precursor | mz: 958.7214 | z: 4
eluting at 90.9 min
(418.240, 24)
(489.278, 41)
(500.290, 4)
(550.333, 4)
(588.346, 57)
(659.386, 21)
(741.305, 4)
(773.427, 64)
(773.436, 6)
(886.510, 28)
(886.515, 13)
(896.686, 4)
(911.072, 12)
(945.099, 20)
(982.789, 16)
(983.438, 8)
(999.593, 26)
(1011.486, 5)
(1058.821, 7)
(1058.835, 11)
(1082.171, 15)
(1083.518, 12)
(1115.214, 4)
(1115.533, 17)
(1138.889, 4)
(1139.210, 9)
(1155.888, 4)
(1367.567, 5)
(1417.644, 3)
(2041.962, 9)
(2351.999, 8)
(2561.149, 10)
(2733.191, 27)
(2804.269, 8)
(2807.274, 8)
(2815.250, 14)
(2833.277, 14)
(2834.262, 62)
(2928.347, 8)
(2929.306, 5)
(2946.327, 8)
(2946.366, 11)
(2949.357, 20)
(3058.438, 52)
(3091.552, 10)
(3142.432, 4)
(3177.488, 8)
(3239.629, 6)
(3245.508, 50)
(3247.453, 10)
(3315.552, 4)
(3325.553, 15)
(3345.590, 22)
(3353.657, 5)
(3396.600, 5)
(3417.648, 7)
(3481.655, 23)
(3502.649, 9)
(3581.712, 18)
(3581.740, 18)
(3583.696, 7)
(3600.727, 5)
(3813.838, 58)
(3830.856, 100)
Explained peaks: nothing assigned
Plausible peptides:
- PPLRDQSQGVGGSSASFGEGELALAERNPM[Oxidation]DVAALFAA, 0.20
- EGSC[Carbamidomethyl]DKAFAPM[Oxidation]STFKLPLAIMGYDADILLDATTPR, 0.20
- EGSC[Carbamidomethyl]DKAFAPMSTFKLPLAIM[Oxidation]GYDADILLDATTPR, 0.15
Neutral mass: 3830.856 Da

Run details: The protease used was trypsin. The measurements were made on timsTOF HT.